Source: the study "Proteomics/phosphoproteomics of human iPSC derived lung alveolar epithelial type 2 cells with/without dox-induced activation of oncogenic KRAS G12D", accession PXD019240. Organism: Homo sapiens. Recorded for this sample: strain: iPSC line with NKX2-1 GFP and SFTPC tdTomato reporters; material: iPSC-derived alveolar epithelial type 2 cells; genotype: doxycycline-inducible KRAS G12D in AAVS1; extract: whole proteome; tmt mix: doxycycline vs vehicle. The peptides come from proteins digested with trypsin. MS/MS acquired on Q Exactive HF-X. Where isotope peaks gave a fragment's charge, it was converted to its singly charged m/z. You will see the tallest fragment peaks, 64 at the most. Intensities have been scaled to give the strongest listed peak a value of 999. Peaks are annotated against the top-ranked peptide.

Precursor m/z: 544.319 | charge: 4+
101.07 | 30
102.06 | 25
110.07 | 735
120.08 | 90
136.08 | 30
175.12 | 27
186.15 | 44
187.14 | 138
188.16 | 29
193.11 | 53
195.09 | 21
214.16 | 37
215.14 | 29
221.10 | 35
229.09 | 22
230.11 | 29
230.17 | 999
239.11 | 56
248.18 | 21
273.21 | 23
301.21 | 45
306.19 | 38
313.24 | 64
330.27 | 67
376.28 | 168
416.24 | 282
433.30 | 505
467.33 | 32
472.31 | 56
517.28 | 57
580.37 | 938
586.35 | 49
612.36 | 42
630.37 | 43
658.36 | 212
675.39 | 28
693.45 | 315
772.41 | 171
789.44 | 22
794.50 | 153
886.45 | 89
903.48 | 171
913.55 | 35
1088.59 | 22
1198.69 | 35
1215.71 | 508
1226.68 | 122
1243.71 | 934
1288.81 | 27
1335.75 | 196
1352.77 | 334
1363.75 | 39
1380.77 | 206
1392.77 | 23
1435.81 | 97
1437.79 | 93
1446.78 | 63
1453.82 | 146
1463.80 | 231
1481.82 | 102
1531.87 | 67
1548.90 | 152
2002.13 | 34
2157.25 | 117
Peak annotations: 376.28 y1, 433.30 y2, 580.37 y3, 693.45 y4, 794.50 y5, 1288.81 y7, 301.21 b1, 416.24 b2, 658.36 b4, 772.41 b5, 886.45 b6, 1243.71 b7, 1380.77 b8, 1481.82 b9, 913.55 y6-H2O, 1226.68 b7-NH3, 1363.75 b8-NH3, 1463.80 b9-H2O, 789.44 b10-NH3^2, 273.21 a1, 517.28 a3, 630.37 a4, 1215.71 a7, 1352.77 a8, 1453.82 a9, 187.14 TI-CO internal, 215.14 TI internal, 221.10 HT-H2O internal, 229.09 NN internal, 239.11 HT internal, 472.31 NK[TMT6plex] internal, 586.35 NNK[TMT6plex] internal, 102.06 imm E, 110.07 imm H, 120.08 imm F, 230.17 whole tag
Possible identities:
#1 [TMT6plex]-ADELNNK[TMT6plex]HTIFGK[TMT6plex], 99%
Mods: a TMT 6/10/11-plex tag on the N-terminus, a TMT 6/10/11-plex tag on K7 and a TMT 6/10/11-plex tag on K13; Molecular formula: C89[13C]12H163N22[15N]3O27; Matched intensity: 83%; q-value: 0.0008; Protein's organism: Homo sapiens; Measured neutral mass: 2173.247 Da; Order not shown by the fragments: E3-L4